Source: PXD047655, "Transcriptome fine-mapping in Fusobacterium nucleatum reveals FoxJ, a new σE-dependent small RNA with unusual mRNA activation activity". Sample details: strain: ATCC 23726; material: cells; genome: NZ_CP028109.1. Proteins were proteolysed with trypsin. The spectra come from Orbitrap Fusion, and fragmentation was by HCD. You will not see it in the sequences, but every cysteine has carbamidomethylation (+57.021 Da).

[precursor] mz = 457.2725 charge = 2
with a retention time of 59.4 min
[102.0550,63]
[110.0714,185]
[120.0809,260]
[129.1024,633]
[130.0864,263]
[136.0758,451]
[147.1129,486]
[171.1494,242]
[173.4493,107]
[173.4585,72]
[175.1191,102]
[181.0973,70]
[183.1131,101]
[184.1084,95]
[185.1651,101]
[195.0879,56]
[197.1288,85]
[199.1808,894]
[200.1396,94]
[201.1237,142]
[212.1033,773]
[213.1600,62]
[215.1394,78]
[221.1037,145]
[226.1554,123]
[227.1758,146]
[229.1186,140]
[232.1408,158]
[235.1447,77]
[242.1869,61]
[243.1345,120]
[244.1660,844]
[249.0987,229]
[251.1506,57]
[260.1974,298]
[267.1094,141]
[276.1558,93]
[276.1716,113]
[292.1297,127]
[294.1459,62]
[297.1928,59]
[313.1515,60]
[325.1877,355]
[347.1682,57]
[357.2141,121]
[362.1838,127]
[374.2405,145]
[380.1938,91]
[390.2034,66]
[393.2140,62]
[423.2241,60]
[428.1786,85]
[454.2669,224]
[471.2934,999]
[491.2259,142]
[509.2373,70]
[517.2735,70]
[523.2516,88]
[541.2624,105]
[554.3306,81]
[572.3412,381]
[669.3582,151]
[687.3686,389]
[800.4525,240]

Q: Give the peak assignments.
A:
| m/z | ion |
|---|---|
| 129.1024 | y1-H2O |
| 130.0864 | y1-NH3 |
| 147.1129 | y1 |
| 199.1808 | a2 |
| 227.1758 | b2 |
| 242.1869 | y2-H2O |
| 260.1974 | y2 |
| 313.1515 | internal TPN |
| 325.1877 | internal PNL |
| 357.2141 | y3-NH3 |
| 374.2405 | y3 |
| 428.1786 | internal DTPN |
| 454.2669 | y4-NH3 |
| 471.2934 | y4 |
| 554.3306 | y5-H2O |
| 572.3412 | y5 |
| 669.3582 | y6-H2O |
| 687.3686 | y6 |
| 800.4525 | y7 |

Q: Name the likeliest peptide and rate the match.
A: ILDTPNLK
Probability: 0.99

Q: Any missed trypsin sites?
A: It has none.

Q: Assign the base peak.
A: It is y4 at m/z 471.2934: the last 4 residues (PNLK), charge 1+.

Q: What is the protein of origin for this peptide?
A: Hydrolase, NUDIX family (HMPREF0397_0577, D5RBJ2), residues 3 to 10.

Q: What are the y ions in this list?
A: y1, y2, y3, y4, y5, y6 and y7.